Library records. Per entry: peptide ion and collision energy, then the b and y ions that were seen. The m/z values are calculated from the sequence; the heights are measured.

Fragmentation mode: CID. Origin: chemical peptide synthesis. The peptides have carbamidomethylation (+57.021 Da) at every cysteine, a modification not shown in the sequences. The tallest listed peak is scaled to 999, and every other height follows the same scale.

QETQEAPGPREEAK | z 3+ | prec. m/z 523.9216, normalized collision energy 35
147.1128:3 y1, 218.1499:61 y2, 258.1085:56 b2, 347.1925:27 y3, 359.1561:66 b3,
393.7089:44 y7^2, 442.2352:574 y8^2, 476.2351:15 y4, 477.7538:999 y9^2, 487.2147:43 b4,
542.2751:601 y10^2, 547.7649:3 b10^2, 606.3044:211 y11^2, 612.2862:20 b11^2, 616.2573:34 b5,
632.3362:4 y5, 656.8282:194 y12^2, 687.2944:13 b6, 721.3495:50 y13^2, 729.3890:29 y6,
784.3472:2 b7, 786.4105:9 y7, 841.3687:1 b8, 883.4632:12 y8, 954.5003:1 y9

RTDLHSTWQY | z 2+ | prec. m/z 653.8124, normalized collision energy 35
182.0812:1 y1, 258.1561:5 b2, 310.1397:59 y2, 312.1666:13 b5^2, 355.6826:12 b6^2,
373.1830:122 b3, 406.2065:28 b7^2, 411.1825:1 y6^2, 486.2671:97 b4, 496.2191:56 y3,
499.2462:141 b8^2, 563.2755:999 b9^2, 575.7618:1 y9^2, 597.2667:19 y4, 623.3260:303 b5,
684.2988:39 y5, 710.3580:105 b6, 811.4057:143 b7, 821.3577:55 y6, 934.4418:48 y7,
997.4850:207 b8, 1049.4686:5 y8, 1125.5436:6 b9, 1150.5164:2 y9

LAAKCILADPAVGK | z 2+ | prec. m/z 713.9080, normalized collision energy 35
204.1343:11 y2, 256.1656:12 b3, 303.2027:60 y3, 329.1819:5 y7^2, 374.2398:18 y4,
384.2605:37 b4, 421.2519:4 b8^2, 442.2660:2 y9^2, 471.2926:999 y5, 522.2813:5 y10^2,
527.2917:20 b10^2, 544.2912:76 b5, 562.8102:16 b11^2, 586.3195:246 y6, 586.3288:246 y11^2,
612.3445:17 b12^2, 621.8474:180 y12^2, 657.3566:341 y7, 657.3659:341 y13^2, 657.3752:341 b6,
770.4407:335 y8, 770.4593:335 b7, 841.4964:139 b8, 883.5247:133 y9, 956.5234:916 b9,
1043.5554:354 y10, 1053.5762:3 b10, 1124.6133:64 b11, 1171.6504:15 y11, 1223.6816:167 b12,
1242.6875:15 y12, 1280.7031:35 b13

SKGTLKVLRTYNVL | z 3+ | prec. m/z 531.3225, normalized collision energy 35
216.1343:13 b2, 231.1703:11 y2, 244.1474:2 b5^2, 273.1557:2 b3, 308.1949:1 b6^2,
345.2133:5 y3, 357.7291:8 b7^2, 374.2034:5 b4, 383.2163:3 y6^2, 414.2711:7 b8^2,
439.7584:14 y7^2, 489.2926:18 y8^2, 492.3217:22 b9^2, 508.2766:12 y4, 542.8455:6 b10^2,
553.3400:4 y9^2, 609.3243:15 y5, 615.3824:22 b6, 624.3771:35 b11^2, 660.4059:10 y11^2,
681.3986:428 b12^2, 688.9166:195 y12^2, 714.4509:10 b7, 730.9328:999 b13^2, 765.4254:7 y6,
827.5349:2 b8, 878.5094:10 y7, 977.5778:4 y8, 983.6360:1 b9, 1084.6837:1 b10,
1105.6729:1 y9, 1247.7471:1 b11

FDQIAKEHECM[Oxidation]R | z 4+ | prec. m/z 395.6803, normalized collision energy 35
175.1190:12 y1, 241.5961:7 y3^2, 250.1004:1 y5^3, 263.1026:34 b2, 293.1146:2 y6^3,
306.1174:16 y4^2, 322.1544:6 y2, 323.8311:17 b8^3, 335.8129:6 y7^3, 352.1923:5 b6^2,
359.4919:12 y8^3, 366.8453:21 b9^3, 374.6469:7 y5^2, 391.1612:2 b3, 420.1889:5 b10^3,
439.1682:6 y6^2, 439.8728:87 y10^3, 478.2151:999 y11^3, 482.1850:15 y3, 485.2431:35 b8^2,
503.2157:37 y7^2, 504.2453:12 b4, 538.7343:64 y8^2, 575.2824:3 b5, 595.2762:86 y9^2,
611.2276:13 y4, 659.3055:1 y10^2, 703.2974:1 b11^2, 703.3774:1 b6, 716.8190:1 y11^2,
748.2865:1 y5, 832.4199:1 b7, 877.3291:1 y6, 969.4789:1 b8

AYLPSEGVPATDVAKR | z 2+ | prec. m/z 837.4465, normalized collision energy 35
235.1077:3 b2, 303.2139:12 y2, 348.1918:18 b3, 374.2510:12 y3, 429.2456:12 y8^2,
445.2445:8 b4, 473.3195:57 y4, 507.2906:8 y10^2, 532.2766:8 b5, 588.3464:23 y5,
615.3279:21 y12^2, 661.3192:37 b6, 663.8542:999 y13^2, 689.3940:42 y6, 718.3406:13 b7,
720.3963:295 y14^2, 760.4312:15 y7, 801.9279:47 y15^2, 817.4091:173 b8, 857.4839:916 y8,
914.4618:1 b9, 956.5524:57 y9, 985.4989:5 b10, 1013.5738:224 y10, 1086.5466:8 b11,
1142.6165:38 y11, 1201.5735:23 b12, 1229.6484:34 y12, 1300.6420:9 b13, 1326.7012:252 y13,
1371.6791:5 b14, 1439.7853:10 y14, 1499.7740:11 b15, 1602.8486:1 y15

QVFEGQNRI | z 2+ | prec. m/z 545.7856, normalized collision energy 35
228.1343:174 b2, 288.2030:113 y2, 294.1666:2 y5^2, 375.2027:79 b3, 402.2459:387 y3,
432.2221:821 y7^2, 480.2383:303 b8^2, 481.7563:38 y8^2, 504.2453:94 b4, 530.3045:140 y4,
561.2667:21 b5, 587.3260:999 y5, 689.3253:17 b6, 716.3686:451 y6, 803.3682:6 b7,
863.4370:689 y7, 962.5054:3 y8

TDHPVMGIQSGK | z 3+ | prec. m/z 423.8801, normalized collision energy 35
146.0868:1 y3^2, 147.1128:19 y1, 177.5740:1 b3^2, 204.1343:33 y2, 210.1161:57 y4^2,
217.0819:21 b2, 226.1004:4 b4^2, 266.6581:99 y5^2, 275.6346:173 b5^2, 291.1663:290 y3,
295.1689:184 y6^2, 341.1549:352 b6^2, 354.1408:70 b3, 360.6891:459 y7^2, 369.6656:101 b7^2,
410.2233:22 y8^2, 419.2249:3 y4, 426.2076:12 b8^2, 451.1936:10 b4, 458.7497:146 y9^2,
490.2369:198 b9^2, 527.2791:71 y10^2, 532.3090:179 y5, 533.7529:88 b10^2, 550.2620:418 b5,
562.2637:26 b11^2, 584.7926:87 y11^2, 589.3304:999 y6, 681.3025:184 b6, 720.3709:247 y7,
738.3239:281 b7, 819.4393:2 y8, 851.4080:62 b8, 916.4921:3 y9, 979.4666:1 b9

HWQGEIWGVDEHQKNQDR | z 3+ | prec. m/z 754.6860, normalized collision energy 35
226.6057:16 b3^2, 255.1164:25 b4^2, 290.1459:18 y2, 319.6377:3 b5^2, 324.1455:342 b2,
376.1797:5 b6^2, 418.2045:42 y3, 452.2041:44 b3, 463.2336:126 y7^2, 469.2194:23 b7^2,
509.2256:27 b4, 527.7549:213 y8^2, 532.2474:179 y4, 547.2643:24 b9^2, 585.2683:76 y9^2,
634.8026:56 y10^2, 638.2681:93 b5, 660.3423:203 y5, 663.3133:176 y11^2, 669.2991:66 b11^2,
737.8286:117 b12^2, 756.3529:1 y12^2, 788.4009:142 y6, 801.8578:61 b13^2, 812.8950:218 y13^2,
865.9053:57 b14^2, 877.4163:72 y14^2, 905.9270:945 y15^2, 922.9268:21 b15^2, 925.4598:74 y7,
937.4315:76 b7, 969.9563:844 y16^2, 986.9561:21 b16^2, 994.4530:51 b8, 1044.4696:382 b17^2,
1054.5024:201 y8, 1062.9960:999 y17^2, 1093.5214:62 b9, 1169.5294:62 y9, 1208.5483:176 b10,
1268.5978:8 y10, 1325.6193:30 y11, 1337.5909:101 b11, 1474.6498:2 b12, 1511.6986:29 y12,
1602.7084:5 b13, 1624.7826:2 y13, 1730.8033:2 b14

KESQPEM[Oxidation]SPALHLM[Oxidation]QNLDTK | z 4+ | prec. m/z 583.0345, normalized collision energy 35
173.0921:1 b3^2, 182.0974:2 y3^2, 237.1214:5 b4^2, 248.1605:66 y2, 258.1448:34 b2,
285.6477:44 b5^2, 345.1768:44 b3, 350.1690:234 b6^2, 359.6901:7 y6^2, 363.1874:18 y3,
372.5220:2 y9^3, 410.2167:10 y10^3, 423.6867:176 b7^2, 433.2078:6 y7^2, 433.8957:17 y11^3,
466.2466:106 y12^3, 467.2028:119 b8^2, 473.2354:411 b4, 476.2715:16 y4, 489.7499:34 y8^2,
495.2573:74 y13^3, 515.7291:14 b9^2, 544.2691:72 y14^3, 551.2477:43 b10^2, 558.2793:32 y9^2,
570.2882:155 b5, 587.2833:1 y15^3, 590.3144:8 y5, 618.6222:17 b16^3, 619.6342:409 y16^3,
650.3399:74 y11^2, 662.3204:23 y17^3, 676.3192:7 b12^2, 691.3311:46 y18^3, 694.6592:19 b18^3,
698.8663:228 y12^2, 699.3308:455 b6, 718.3730:27 y6, 728.3417:56 b19^3, 732.8612:13 b13^2,
734.3453:20 y19^3, 742.3823:657 y13^2, 815.9000:999 y14^2, 846.3662:19 b7, 865.4084:3 y7,
870.4082:7 b15^2, 880.4213:19 y15^2, 927.4297:7 b16^2, 933.3982:16 b8, 978.4924:4 y8,
1030.4509:1 b9, 1036.4930:5 y18^2, 1115.5514:1 y9, 1228.6354:1 y10

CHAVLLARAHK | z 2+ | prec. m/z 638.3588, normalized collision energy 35
284.1717:43 y2, 291.1469:12 b5^2, 298.0968:552 b2, 348.2192:5 y6^2, 355.2088:51 y3,
369.1339:418 b3, 383.2074:28 b7^2, 454.2954:72 y8^2, 461.2580:9 b8^2, 468.2024:363 b4,
489.8140:447 y9^2, 496.7766:75 b9^2, 511.3099:157 y4, 558.3434:144 y10^2, 565.3060:999 b10^2,
581.2864:559 b5, 582.3470:565 y5, 694.3705:250 b6, 695.4311:531 y6, 765.4076:108 b7,
808.5152:731 y7, 907.5836:505 y8, 921.5087:184 b8, 978.6207:706 y9, 992.5458:272 b9,
1129.6047:230 b10

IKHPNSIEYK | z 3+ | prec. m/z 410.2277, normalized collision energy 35
147.1128:19 y1, 190.1263:6 b3^2, 220.1130:1 y3^2, 242.1863:110 b2, 276.6550:13 y4^2,
295.6741:73 b5^2, 310.1761:784 y2, 339.1901:28 b6^2, 377.1925:7 y6^2, 379.2452:299 b3,
395.7321:100 b7^2, 425.7189:999 y7^2, 439.2187:63 y3, 460.2534:563 b8^2, 494.2484:192 y8^2,
552.3028:67 y4, 558.2958:231 y9^2, 590.3409:14 b5, 639.3348:130 y5, 677.3729:8 b6,
753.3777:31 y6, 790.4570:9 b7, 850.4305:40 y7, 919.4996:5 b8, 987.4894:9 y8